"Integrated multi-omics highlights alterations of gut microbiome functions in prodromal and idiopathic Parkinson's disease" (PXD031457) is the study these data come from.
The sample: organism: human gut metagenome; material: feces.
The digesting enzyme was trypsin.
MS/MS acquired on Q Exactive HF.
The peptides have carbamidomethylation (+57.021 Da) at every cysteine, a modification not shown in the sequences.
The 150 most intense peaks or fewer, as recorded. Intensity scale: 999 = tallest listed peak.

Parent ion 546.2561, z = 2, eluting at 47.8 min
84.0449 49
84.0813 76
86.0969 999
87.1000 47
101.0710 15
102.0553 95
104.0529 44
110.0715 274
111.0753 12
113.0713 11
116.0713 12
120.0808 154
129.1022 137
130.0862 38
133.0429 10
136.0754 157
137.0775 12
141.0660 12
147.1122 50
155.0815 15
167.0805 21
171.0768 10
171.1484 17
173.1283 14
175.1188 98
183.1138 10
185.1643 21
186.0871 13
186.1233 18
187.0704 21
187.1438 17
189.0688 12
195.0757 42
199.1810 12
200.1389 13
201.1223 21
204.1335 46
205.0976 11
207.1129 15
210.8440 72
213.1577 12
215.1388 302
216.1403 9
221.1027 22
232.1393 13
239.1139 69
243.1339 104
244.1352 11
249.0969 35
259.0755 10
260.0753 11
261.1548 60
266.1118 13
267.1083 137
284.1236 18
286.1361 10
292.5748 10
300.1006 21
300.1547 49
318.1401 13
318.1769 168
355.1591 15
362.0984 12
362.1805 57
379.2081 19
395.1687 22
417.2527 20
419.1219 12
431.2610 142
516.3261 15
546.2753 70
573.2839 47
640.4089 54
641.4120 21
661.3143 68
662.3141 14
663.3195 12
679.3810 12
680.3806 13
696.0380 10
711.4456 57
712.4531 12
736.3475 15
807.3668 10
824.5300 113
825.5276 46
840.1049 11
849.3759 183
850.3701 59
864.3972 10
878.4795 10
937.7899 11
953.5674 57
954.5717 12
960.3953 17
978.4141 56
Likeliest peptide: IEGMDDLGGGK, almost certain, 99%
Modifications: none; Formula: C44H74N12O18S; Share of listed intensity explained: 55%; Backbone bonds with an ion: 9 of 10; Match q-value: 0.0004; Observed mass: 1090.498 Da
Peak identities:
* 86.10 = imm L/I
* 215.14 = a2
* 849.38 = y9
* 318.18 = y4
* 431.26 = y5
* 129.10 = y1-H2O
* 243.13 = b2
* 102.06 = imm E
* 84.08 = imm K-NH3
* 661.31 = y7
* 261.15 = y3
* 978.41 = y10
* 147.11 = y1
* 84.04 = imm E-H2O
* 300.15 = b3
* 87.10 = imm L/I isotope
* 204.13 = y2
* 104.05 = imm M
* 130.09 = y1-NH3
* 187.07 = EG internal
* 186.12 = y2-H2O
* 662.31 = y7 isotope
* 189.07 = GM internal
* 362.10 = MDD internal
* 419.12 = GMDD internal
* 244.14 = b2 isotope
* 216.14 = a2 isotope